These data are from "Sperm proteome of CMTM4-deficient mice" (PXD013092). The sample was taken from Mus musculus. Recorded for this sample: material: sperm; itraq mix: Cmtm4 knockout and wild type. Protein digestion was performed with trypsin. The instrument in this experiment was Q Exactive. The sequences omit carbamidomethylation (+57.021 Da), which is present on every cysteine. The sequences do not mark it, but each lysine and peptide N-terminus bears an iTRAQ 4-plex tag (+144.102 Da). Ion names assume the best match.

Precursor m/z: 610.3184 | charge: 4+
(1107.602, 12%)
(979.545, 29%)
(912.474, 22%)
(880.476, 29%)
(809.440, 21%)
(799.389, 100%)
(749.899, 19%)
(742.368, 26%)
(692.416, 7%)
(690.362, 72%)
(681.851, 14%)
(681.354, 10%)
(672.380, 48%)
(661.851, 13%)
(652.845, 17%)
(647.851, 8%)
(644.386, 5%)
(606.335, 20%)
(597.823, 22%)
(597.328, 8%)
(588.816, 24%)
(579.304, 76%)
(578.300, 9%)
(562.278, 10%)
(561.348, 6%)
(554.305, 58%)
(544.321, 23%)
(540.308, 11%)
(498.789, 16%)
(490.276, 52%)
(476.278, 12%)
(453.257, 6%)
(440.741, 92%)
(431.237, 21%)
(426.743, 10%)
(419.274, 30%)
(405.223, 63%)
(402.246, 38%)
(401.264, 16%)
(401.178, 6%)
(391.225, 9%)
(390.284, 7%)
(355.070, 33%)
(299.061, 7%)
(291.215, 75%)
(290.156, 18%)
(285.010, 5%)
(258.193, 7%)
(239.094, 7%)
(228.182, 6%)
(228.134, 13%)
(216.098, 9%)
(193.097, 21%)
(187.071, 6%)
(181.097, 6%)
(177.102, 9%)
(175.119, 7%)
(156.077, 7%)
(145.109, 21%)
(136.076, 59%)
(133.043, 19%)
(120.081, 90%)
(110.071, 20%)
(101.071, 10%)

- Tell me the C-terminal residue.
  K, that is, lysine.

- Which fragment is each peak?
  imm(Q) 101.07, imm(H) 110.07, imm(F) 120.08, imm(C(cam)) 133.04, imm(Y) 136.08, cleaved tag 145.11, int(QS) 216.10, int(VQ) 228.13, y3++ 290.16, y1 291.22, int(QSQG) 401.18, y2-H2O 401.26, y2-NH3 402.25, b6++ 405.22, y2 419.27, b3 431.24, b7++ 440.74, b8++ 490.28, b4 544.32, b9++ 554.31, y3-NH3 562.28, y3 579.30, b10-H2O++ 588.82, b10++ 597.82, a5 644.39, b11-H2O++ 652.85, b11++ 661.85, b5 672.38, b12-H2O++ 681.35, b12-NH3++ 681.85, b12++ 690.36, y4 742.37, y5 799.39, b6 809.44, b7 880.48, y6 912.47, b8 979.55, b9 1107.60

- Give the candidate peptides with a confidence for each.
  SAQLQHAVQSQGFIGYCQK
Certainty: 99%

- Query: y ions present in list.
  y1, y2, y3, y4, y5 and y6.

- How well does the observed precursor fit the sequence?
  The computed m/z is 610.3177; the error is therefore +1.2 ppm.

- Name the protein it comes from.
  Protein transport protein Sec31A (Sec31a, Q3UPL0), residues 441 to 459.